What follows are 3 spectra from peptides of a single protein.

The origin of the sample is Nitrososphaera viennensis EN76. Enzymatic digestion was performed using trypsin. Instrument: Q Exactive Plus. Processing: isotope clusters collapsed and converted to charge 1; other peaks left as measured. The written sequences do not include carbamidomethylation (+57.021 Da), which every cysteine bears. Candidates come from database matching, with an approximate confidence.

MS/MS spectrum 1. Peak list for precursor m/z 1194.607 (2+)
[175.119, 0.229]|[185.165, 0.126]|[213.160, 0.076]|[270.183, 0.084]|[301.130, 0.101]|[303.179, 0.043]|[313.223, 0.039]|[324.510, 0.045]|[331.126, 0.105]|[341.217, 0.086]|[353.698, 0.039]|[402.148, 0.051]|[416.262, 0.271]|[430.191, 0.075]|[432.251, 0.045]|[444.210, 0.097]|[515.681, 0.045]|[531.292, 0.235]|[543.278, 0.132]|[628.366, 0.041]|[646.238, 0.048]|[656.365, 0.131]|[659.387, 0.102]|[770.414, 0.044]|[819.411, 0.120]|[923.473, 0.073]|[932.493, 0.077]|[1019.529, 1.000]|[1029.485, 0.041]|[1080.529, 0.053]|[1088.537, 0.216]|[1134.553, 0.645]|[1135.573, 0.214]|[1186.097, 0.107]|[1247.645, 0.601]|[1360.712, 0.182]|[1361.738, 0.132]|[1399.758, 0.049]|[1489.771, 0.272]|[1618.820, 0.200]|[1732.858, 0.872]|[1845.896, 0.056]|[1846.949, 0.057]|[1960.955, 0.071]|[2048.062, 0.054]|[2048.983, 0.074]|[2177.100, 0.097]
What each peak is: y1 (175.119); y2 (303.179); y3 (416.262); y4 (531.292); y5 (659.387); y6 (819.411); y7 (932.493); y8 (1019.529); y9 (1134.553); y10 (1247.645); y11 (1360.712); y12 (1489.771); y13 (1618.820); y14 (1732.858); y15++ (923.473); y16 (1960.955); y19++ (1088.537); b2 (213.160); b3 (270.183); b4 (341.217); b6 (543.278); b7 (656.365); b8 (770.414); a2 (185.165); a4 (313.223); a7 (628.366); prec-NH3++ (1186.097); int. GASD (331.126); int. SDIN (430.191)
Peptide: IVGASDINEELIDSLCKDIQR, 99%

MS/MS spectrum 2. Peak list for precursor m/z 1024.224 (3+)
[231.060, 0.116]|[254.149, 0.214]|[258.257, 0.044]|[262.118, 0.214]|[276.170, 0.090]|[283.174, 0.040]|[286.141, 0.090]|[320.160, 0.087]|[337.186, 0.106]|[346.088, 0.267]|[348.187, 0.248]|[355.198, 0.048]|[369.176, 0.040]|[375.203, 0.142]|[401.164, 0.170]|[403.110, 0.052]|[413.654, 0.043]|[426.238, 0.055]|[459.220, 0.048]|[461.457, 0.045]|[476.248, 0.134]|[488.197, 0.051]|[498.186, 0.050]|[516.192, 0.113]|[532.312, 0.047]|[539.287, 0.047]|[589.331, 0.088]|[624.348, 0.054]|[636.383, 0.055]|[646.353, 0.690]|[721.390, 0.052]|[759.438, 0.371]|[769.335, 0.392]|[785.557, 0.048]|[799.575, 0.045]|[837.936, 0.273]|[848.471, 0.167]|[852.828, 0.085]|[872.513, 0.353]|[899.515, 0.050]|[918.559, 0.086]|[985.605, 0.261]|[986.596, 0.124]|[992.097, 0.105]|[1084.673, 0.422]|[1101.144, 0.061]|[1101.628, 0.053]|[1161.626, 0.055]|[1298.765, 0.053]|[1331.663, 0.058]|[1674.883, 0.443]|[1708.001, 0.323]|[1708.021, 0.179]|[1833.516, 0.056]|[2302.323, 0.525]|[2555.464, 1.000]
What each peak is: y4 (348.187); y5 (476.248); y6 (589.331); y7 (646.353); y8 (759.438); y9 (872.513); y10 (985.605); y11 (1084.673); y17 (1708.021); y18++ (918.559); y19++ (992.097); y21++ (1101.144); y22 (2302.323); y25 (2555.464); b3 (286.141); b4 (401.164); b5 (516.192); b8 (769.335); y5-NH3 (459.220); b5-H2O (498.186); a5 (488.197); int. DD (231.060); int. PGV (254.149); int. FK (276.170); int. KPG (283.174); int. TAF (320.160); int. DDD (346.088); int. PGVT (355.198); int. DPGV (369.176); int. PGVTA (426.238); int. PGKQNV (624.348)
Peptide: GIDDDPGVTAFFKPGKQNVVLLLGIQGSGK, 99%

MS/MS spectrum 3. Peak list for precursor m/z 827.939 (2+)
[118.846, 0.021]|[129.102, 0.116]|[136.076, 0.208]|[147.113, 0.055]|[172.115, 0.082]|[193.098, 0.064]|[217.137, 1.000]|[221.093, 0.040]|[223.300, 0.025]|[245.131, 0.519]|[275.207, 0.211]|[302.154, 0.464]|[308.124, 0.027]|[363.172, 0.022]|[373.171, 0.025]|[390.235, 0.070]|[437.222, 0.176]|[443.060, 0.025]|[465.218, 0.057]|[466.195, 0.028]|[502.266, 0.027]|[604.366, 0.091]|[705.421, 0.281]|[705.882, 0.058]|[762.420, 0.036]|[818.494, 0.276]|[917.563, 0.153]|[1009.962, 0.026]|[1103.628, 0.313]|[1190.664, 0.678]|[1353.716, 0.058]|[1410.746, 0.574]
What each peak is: y1 (147.113); y2 (275.207); y3 (390.235); y5 (604.366); y6 (705.421); y7 (818.494); y8 (917.563); y10 (1103.628); y11 (1190.664); y12 (1353.716); y13 (1410.746); y13++ (705.882); y14++ (762.420); b2 (245.131); b3 (302.154); b4 (465.218); y1-H2O (129.102); a2 (217.137); a4 (437.222); int. GY-CO (193.098); int. GY (221.093); int. GYS (308.124); int. SGEV (373.171); imm Y (136.076)
Peptide: MLGYSGEVITTIDKK, 99%

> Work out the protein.
Signal recognition particle 54 kDa protein (srp54, A0A060HKW9).

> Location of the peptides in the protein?
IVGASDINEELIDSLCKDIQR (16-36), MLGYSGEVITTIDKK (85-99), GIDDDPGVTAFFKPGKQNVVLLLGIQGSGK (100-129).

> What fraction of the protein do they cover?
66 of its 457 residues (14%).